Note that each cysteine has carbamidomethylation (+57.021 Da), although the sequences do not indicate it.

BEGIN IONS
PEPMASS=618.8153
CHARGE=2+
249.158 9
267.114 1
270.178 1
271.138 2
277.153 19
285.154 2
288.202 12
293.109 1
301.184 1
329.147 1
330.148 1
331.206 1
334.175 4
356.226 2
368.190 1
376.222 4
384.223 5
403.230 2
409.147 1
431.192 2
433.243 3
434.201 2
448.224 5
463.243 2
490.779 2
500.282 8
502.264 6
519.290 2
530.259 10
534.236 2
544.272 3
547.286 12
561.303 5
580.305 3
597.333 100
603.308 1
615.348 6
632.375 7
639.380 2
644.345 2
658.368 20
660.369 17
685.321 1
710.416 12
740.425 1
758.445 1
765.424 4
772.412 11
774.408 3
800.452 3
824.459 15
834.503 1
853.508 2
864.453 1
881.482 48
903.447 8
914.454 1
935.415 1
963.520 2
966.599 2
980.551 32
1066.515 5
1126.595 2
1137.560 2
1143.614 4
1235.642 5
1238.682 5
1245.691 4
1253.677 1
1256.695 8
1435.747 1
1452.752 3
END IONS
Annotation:
334.175	b3
658.368	y6
772.412	y7
903.447	y8
1066.515	y9
1137.560	y10
Best candidate: VAYMNPIAMAR, fairly confident
Modified residues: none | Elemental formula: C54H89N15O14S2 | Theoretical neutral mass: 1235.6155 Da | Error: +0.5 ppm | Protein match: Protein FAM133B (Fam133b, Q9CVI2) | Position in protein: 8-18 | Organism: Mus musculus | Measured neutral mass: 1235.616 Da | Residues whose order the peaks leave open: P6-R11

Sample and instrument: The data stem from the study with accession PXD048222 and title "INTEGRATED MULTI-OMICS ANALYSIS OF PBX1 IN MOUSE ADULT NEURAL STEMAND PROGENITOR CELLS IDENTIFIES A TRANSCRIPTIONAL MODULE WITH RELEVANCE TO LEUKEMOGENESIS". The origin of the sample is Mus musculus. Protease for the digest: trypsin. Spectra were acquired on timsTOF Pro 2. The peak lists were processed by MaxQuant, which moves fragments of known charge to their 1+ m/z.